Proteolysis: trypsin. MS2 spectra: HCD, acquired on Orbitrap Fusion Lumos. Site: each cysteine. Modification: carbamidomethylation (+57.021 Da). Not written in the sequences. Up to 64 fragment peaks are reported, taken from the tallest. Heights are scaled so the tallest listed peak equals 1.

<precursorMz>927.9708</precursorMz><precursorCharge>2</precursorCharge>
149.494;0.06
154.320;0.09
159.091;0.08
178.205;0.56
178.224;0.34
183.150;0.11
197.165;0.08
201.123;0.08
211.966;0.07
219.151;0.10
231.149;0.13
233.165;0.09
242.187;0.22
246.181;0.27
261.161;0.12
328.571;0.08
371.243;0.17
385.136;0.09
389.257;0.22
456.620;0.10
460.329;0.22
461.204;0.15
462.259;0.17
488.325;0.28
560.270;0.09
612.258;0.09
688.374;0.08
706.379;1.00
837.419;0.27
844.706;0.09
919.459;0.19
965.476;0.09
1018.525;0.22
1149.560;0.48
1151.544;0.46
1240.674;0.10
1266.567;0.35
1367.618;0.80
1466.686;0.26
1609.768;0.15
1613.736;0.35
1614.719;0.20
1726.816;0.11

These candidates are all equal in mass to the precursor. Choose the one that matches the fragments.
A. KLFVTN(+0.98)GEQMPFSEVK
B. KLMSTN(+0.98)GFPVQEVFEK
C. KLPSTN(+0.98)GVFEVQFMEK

A. b and y ion matches: 17 for A, 3 for B and 3 for C.

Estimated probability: 99%
What each peak is: 201.123 -> int VT | 233.165 -> int LF-CO | 242.187 -> b2 | 246.181 -> y2 | 261.161 -> int LF | 371.243 -> b3-H2O | 389.257 -> b3 | 460.329 -> a4 | 461.204 -> int PFSE | 462.259 -> y4 | 488.325 -> b4 | 560.270 -> int PFSEV | 688.374 -> y6-H2O | 706.379 -> y6 | 837.419 -> y7 | 919.459 -> parent-NH3 2+ | 965.476 -> y8 | 1018.525 -> b9 | 1149.560 -> b10 | 1151.544 -> y10 | 1266.567 -> y11 | 1367.618 -> y12 | 1466.686 -> y13 | 1609.768 -> b14 | 1613.736 -> y14 | 1726.816 -> y15